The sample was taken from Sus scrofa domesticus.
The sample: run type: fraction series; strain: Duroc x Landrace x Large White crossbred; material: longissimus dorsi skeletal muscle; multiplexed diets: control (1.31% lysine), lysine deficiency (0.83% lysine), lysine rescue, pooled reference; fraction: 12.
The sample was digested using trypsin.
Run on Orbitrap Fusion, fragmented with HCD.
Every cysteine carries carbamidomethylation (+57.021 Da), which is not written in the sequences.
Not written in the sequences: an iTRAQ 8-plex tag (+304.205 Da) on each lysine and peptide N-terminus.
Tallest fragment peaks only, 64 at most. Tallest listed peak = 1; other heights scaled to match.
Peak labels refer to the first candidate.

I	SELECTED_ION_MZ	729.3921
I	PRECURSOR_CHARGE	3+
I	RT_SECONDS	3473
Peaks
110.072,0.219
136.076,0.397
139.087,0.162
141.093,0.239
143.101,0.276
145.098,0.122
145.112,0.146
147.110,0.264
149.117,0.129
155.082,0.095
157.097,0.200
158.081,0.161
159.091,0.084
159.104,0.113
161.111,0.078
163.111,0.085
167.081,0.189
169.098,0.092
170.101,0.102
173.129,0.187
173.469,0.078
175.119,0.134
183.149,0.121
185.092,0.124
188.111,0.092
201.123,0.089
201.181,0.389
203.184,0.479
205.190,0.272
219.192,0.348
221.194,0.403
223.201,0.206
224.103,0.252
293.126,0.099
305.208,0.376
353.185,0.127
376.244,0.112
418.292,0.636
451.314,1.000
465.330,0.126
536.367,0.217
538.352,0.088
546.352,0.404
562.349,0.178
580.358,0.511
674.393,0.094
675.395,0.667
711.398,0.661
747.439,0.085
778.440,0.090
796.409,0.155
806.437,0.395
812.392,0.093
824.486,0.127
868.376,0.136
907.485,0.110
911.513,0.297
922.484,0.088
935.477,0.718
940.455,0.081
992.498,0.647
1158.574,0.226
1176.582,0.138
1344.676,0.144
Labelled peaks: {"y1": 451.314, "b5": 935.477, "b3": 675.395, "y3": 711.398, "b6": 992.498, "b1": 418.292, "y2": 580.358, "b2": 546.352, "b4": 806.437, "y5": 911.513, "b8-H2O": 1158.574, "internal PS-CO": 157.097, "internal PS-H2O": 167.081, "internal SI-CO": 173.129, "y2-H2O": 562.349, "b10-H2O": 1344.676, "b8": 1176.582, "y4": 824.486, "internal PS": 185.092, "a5": 907.485, "internal GP": 155.082, "y12-NH3^2": 812.392, "a4": 778.440, "internal SI": 201.123}
Rank 1: LQEMEGPSVSIMEK
How sure: 99%
Close rivals: none close
PTMs: only the fixed ones
Calculated monoisotopic mass: 2185.1584 Da
Error: -1.8 ppm
Explained intensity: 52%
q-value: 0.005
Residues the ladder does not order: P7-S8